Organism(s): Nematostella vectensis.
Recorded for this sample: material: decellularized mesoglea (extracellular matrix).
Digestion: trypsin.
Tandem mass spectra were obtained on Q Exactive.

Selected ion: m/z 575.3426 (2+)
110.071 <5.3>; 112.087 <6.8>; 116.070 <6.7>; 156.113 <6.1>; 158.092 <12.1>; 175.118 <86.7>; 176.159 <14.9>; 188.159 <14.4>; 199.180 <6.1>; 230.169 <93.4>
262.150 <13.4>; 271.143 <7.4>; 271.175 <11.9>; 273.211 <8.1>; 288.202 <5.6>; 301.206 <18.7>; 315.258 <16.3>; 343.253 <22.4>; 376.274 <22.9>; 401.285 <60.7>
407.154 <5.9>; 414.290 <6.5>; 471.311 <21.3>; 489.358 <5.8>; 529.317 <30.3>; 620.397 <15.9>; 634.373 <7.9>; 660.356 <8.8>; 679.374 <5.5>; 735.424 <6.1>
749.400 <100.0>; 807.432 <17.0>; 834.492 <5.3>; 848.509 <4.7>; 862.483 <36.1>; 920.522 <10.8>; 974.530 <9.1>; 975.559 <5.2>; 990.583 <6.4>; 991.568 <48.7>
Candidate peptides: {"(+229.16)-IQYDLIR": "99%"}
Mods: a TMT 6/10/11-plex tag on the N-terminus | Molecular formula: C50[13C]4H89N12[15N]O14 | Intensity explained: 65% | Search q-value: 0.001 | Protein match: Uncharacterized protein (NEMVEDRAFT_v1g238064, A7RGF1) | Residues: 368-374 | Organism: Nematostella vectensis | Observed mass: 1148.671 Da | Order taken from the database: none
Annotation: 112.087 imm. R-NH3, 158.092 y1-NH3, 175.118 y1, 230.169 tag ion, 271.175 y2-NH3, 288.202 y2, 315.258 a1, 343.253 b1, 401.285 y3, 407.154 internal QYD, 471.311 b2, 634.373 b3, 679.374 y5, 749.400 b4, 807.432 y6, 834.492 a5, 862.483 b5, 975.559 b6